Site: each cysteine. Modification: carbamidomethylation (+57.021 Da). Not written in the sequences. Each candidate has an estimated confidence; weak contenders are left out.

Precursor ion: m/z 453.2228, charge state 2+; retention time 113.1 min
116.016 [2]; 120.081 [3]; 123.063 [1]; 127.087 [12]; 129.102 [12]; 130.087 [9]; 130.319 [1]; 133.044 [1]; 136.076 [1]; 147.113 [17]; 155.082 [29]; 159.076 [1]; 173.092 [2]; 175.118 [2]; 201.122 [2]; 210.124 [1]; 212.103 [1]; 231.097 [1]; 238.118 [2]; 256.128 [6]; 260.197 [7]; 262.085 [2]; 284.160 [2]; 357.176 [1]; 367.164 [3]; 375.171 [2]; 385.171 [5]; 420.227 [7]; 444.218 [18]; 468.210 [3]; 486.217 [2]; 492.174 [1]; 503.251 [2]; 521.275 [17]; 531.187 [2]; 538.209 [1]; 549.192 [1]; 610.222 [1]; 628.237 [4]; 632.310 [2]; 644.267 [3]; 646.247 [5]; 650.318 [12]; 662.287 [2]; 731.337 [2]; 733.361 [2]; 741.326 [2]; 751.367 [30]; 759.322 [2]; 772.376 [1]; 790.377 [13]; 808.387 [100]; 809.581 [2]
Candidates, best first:
#1 PGTETCLK - 0.99
PTMs: only the fixed ones
Matched intensity: 90%
Cleavages seen: 7 of 7
Measured neutral mass: 904.431 Da
Peptide ends: one end was not made by the enzyme
Fragment assignments:
- 127.087: a2
- 129.102: y1-H2O
- 130.087: y1-NH3
- 133.044: imm. C(cam)
- 147.113: y1
- 155.082: b2
- 159.076: internal GT
- 231.097: internal TE
- 238.118: b3-H2O
- 256.128: b3
- 260.197: y2
- 262.085: internal TC
- 357.176: a4
- 367.164: b4-H2O
- 375.171: internal TCL
- 385.171: b4
- 420.227: y3
- 444.218: precursor-H2O^2
- 468.210: b5-H2O
- 486.217: b5
- 492.174: internal TETC
- 521.275: y4
- 628.237: b6-H2O
- 632.310: y5-H2O
- 646.247: b6
- 650.318: y5
- 733.361: y6-H2O
- 741.326: b7-H2O
- 751.367: y6
- 790.377: y7-H2O
- 808.387: y7

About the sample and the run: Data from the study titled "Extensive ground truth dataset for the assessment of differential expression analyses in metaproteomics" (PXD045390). Protein cleavage by trypsin. Instrument: Orbitrap Exploris 480, HCD.